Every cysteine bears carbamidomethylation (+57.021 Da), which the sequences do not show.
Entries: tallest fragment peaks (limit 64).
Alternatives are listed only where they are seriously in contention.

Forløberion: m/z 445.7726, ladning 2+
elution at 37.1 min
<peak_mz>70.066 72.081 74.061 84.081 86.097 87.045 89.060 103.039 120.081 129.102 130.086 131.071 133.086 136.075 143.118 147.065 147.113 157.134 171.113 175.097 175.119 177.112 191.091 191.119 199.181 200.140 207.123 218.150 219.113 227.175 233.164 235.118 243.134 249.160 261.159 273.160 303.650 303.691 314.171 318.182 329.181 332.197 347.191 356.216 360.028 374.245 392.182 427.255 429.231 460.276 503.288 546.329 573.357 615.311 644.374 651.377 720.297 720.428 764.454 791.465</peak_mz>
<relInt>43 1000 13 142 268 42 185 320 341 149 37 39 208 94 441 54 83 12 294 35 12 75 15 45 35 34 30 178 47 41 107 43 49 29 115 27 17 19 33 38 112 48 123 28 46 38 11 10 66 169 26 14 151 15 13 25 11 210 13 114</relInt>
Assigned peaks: 72.081 = imm(V), 84.081 = imm(K-NH3), 86.097 = imm(L/I), 120.081 = imm(F), 129.102 = y1-H2O, 130.086 = y1-NH3, 143.118 = a2, 147.113 = y1, 171.113 = b2, 191.119 = int. AF-CO, 199.181 = int. LI-CO, 200.140 = y2-H2O, 218.150 = y2, 219.113 = int. AF, 227.175 = int. LI, 233.164 = int. FL-CO, 243.134 = int. IE, 261.159 = int. FL, 314.171 = int. IEA, 318.182 = b3, 329.181 = y3-H2O, 332.197 = int. AFL, 347.191 = y3, 356.216 = int. LIE, 374.245 = int. FLI, 427.255 = int. LIEA, 460.276 = y4, 503.288 = int. FLIE, 573.357 = y5, 720.428 = y6, 791.465 = y7
ID: VAFLIEAK [99%]
Theoretical neutral mass: 889.5273 Da
Error: +3.7 ppm
Share of listed intensity explained: 75%
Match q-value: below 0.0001

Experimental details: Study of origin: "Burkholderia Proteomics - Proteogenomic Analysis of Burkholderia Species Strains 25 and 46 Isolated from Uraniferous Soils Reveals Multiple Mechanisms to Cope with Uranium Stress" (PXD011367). The sample was taken from Burkholderia sp. H5.7(2011). Sample details: strain: SRS-46; genome: SAMN08567954; material: cells; treatment: uranyl nitrate; dose: 1000 µM uranium; time: 1 day; medium: 4 M medium with 0.04% yeast extract. Peptides were generated by digestion with trypsin. Instrument: Q Exactive.